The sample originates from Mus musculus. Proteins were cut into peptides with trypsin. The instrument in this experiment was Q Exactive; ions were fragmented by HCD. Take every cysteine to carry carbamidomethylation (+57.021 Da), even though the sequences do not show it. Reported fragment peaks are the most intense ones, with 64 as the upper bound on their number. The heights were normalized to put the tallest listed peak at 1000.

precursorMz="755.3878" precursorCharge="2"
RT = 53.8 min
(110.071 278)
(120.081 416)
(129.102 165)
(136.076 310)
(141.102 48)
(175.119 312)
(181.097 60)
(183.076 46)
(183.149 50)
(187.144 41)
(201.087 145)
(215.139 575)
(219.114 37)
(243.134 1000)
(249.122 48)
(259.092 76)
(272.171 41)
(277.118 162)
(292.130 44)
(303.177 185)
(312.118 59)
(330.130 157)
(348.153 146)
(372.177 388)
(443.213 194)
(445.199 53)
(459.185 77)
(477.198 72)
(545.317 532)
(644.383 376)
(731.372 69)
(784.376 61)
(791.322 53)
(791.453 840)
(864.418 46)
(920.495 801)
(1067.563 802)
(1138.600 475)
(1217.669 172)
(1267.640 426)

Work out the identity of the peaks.
y(1)+ +R (175.119), y(2)+ +Q (303.177), y(3)+ +K(+114.04) (545.317), y(4)+ +V (644.383), y(5)+ +F (791.453), y(6)+ +E (920.495), y(7)+ +F (1067.563), y(8)+ +A (1138.600), y(9)+ +E (1267.640), b(2)+ +LE (243.134), b(3)+ +E (372.177), b(4)+ +A (443.213), a(2)+ (215.139), internal EA-H2O (183.076), internal EA (201.087), internal AF (219.114), internal FE-CO (249.122), internal EE (259.092), internal FE (277.118), internal EEA-H2O (312.118), internal EEA (330.130), internal EAF (348.153), internal EEAF (477.198), immonium F (120.081)

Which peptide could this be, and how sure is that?
1) LEEAFEFVK(+114.04)QR (near certain, 99%)

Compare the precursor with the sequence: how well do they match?
-0.9 ppm, based on a calculated m/z of 755.3884.